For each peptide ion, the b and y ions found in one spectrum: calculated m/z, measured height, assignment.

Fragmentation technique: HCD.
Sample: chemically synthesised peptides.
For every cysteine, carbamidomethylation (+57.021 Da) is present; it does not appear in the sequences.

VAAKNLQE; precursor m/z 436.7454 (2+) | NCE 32
{148.060, 59} <y1>
{171.113, 100} <b2>
{242.150, 12} <b3>
{276.119, 16} <y2>
{299.190, 3} <b6++>
{370.245, 6} <b4>
{389.203, 3} <y3>
{484.288, 27} <b5>
{503.246, 6} <y4>
{597.372, 26} <b6>
{631.341, 25} <y5>
{702.378, 79} <y6>
{725.430, 5} <b7>
{773.415, 72} <y7>

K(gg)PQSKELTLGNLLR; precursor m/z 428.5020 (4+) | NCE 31
{175.119, 60} <y1>
{201.147, 7} <y3++>
{258.169, 2} <y4++>
{288.203, 83} <y2>
{340.198, 27} <b2>
{342.195, 3} <b5++>
{401.287, 58} <y3>
{406.717, 6} <b6++>
{463.259, 28} <b7++>
{468.257, 17} <b3>
{490.288, 4} <y13+++>
{513.783, 51} <b8++>
{515.330, 49} <y4>
{570.325, 9} <b9++>
{572.352, 100} <y5>
{598.835, 7} <b10++>
{655.857, 8} <b11++>
{685.436, 9} <y6>
{786.483, 5} <y7>
{812.426, 8} <b6>
{925.510, 6} <b7>

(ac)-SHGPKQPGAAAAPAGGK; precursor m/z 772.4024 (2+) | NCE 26
{147.113, 2} <y1>
{204.134, 5} <y2>
{261.156, 16} <y3>
{267.109, 14} <b2>
{324.130, 22} <b3>
{332.193, 3} <y4>
{421.183, 1} <b4>
{429.246, 100} <y5>
{487.246, 3} <b10++>
{500.283, 18} <y6>
{522.765, 9} <b11++>
{549.278, 11} <b5>
{558.283, 13} <b12++>
{571.320, 8} <y7>
{606.810, 3} <b13++>
{610.841, 4} <y14++>
{639.352, 17} <y15++>
{642.357, 7} <y8>
{670.839, 3} <b15++>
{677.337, 18} <b6>
{699.350, 6} <b16++>
{707.881, 27} <y16++>
{713.394, 2} <y9>
{770.416, 2} <y10>
{774.389, 1} <b7>
{831.411, 1} <b8>
{867.468, 46} <y11>
{902.448, 5} <b9>
{973.485, 6} <b10>
{995.527, 5} <y12>
{1044.522, 10} <b11>
{1115.559, 45} <b12>
{1220.675, 9} <y14>
{1277.696, 7} <y15>
{1283.649, 3} <b14>
{1340.671, 1} <b15>

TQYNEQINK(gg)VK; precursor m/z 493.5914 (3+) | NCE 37
{147.113, 12} <y1>
{230.114, 100} <b2>
{246.181, 8} <y2>
{393.177, 18} <b3>
{488.319, 37} <y3>
{507.220, 18} <b4>
{602.362, 50} <y4>
{636.262, 22} <b5>
{715.446, 21} <y5>
{764.321, 3} <b6>
{843.505, 2} <y6>
{972.547, 9} <y7>
{1086.590, 2} <y8>

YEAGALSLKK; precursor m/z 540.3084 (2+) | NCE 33
{147.113, 10} <y1>
{275.208, 15} <y2>
{293.113, 55} <b2>
{358.737, 2} <y7++>
{364.150, 4} <b3>
{388.292, 7} <y3>
{394.255, 5} <y8++>
{421.172, 1} <b4>
{458.777, 3} <y9++>
{475.324, 14} <y4>
{588.408, 10} <y5>
{659.445, 8} <y6>
{716.466, 32} <y7>
{787.504, 100} <y8>
{916.546, 23} <y9>

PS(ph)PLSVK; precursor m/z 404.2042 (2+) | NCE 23
{147.113, 40} <y1>
{246.181, 12} <y2>
{265.058, 61} <b2>
{272.179, 3} <y5++>
{333.213, 24} <y3>
{446.297, 5} <y4>
{475.195, 21} <b4>
{543.350, 100} <y5>
{562.227, 6} <b5>
{661.296, 3} <b6>
{710.348, 24} <y6>

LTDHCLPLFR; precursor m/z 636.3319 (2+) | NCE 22
{175.119, 17} <y1>
{215.139, 9} <b2>
{322.187, 5} <y2>
{330.166, 3} <b3>
{435.271, 3} <y3>
{467.225, 31} <b4>
{471.753, 100} <y7++>
{529.266, 84} <y8++>
{532.324, 66} <y4>
{579.790, 64} <y9++>
{645.408, 40} <y5>
{740.340, 41} <b6>
{805.439, 54} <y6>
{942.498, 11} <y7>
{950.476, 6} <b8>
{1057.525, 13} <y8>
{1097.545, 11} <b9>
{1158.572, 3} <y9>

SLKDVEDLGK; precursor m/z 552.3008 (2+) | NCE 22
{147.113, 8} <y1>
{201.123, 13} <b2>
{204.134, 11} <y2>
{317.218, 37} <y3>
{329.218, 3} <b3>
{432.245, 9} <y4>
{444.245, 9} <b4>
{452.243, 100} <y8++>
{508.785, 7} <y9++>
{561.288, 9} <y5>
{660.356, 11} <y6>
{672.356, 6} <b6>
{775.383, 41} <y7>
{787.383, 23} <b7>
{900.467, 5} <b8>
{903.478, 25} <y8>
{957.489, 5} <b9>

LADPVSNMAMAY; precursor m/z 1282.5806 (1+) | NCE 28
{300.155, 8} <b3>
{496.277, 24} <b5>
{697.352, 31} <b7>
{828.392, 78} <b8>
{899.429, 100} <b9>
{983.432, 36} <y9>
{1030.470, 56} <b10>
{1101.507, 39} <b11>

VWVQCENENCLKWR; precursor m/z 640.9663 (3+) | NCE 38
{175.119, 56} <y1>
{286.155, 100} <b2>
{361.198, 86} <y2>
{381.708, 3} <y5++>
{385.223, 6} <b3>
{438.729, 3} <y6++>
{489.293, 43} <y3>
{503.250, 3} <y7++>
{560.272, 10} <y8++>
{602.377, 25} <y4>
{624.793, 6} <y9++>
{704.808, 16} <y10++>
{762.408, 26} <y5>
{768.838, 3} <y11++>
{818.372, 4} <y12++>
{876.451, 47} <y6>
{1005.493, 25} <y7>
{1119.536, 33} <y8>
{1248.579, 24} <y9>
{1408.610, 31} <y10>
{1536.668, 2} <y11>

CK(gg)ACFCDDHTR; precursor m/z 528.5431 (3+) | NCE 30
{175.119, 17} <y1>
{207.116, 18} <y3++>
{264.630, 23} <y4++>
{276.167, 30} <y2>
{317.625, 6} <b4++>
{391.160, 7} <b5++>
{402.159, 25} <y6++>
{403.176, 21} <b2>
{413.226, 45} <y3>
{474.213, 15} <b3>
{475.693, 35} <y7++>
{528.253, 62} <y4>
{555.708, 47} <y8++>
{591.227, 100} <y9++>
{634.244, 15} <b4>
{643.279, 81} <y5>
{712.296, 17} <y10++>
{781.312, 20} <b5>
{803.310, 73} <y6>
{950.378, 47} <y7>
{1110.409, 6} <y8>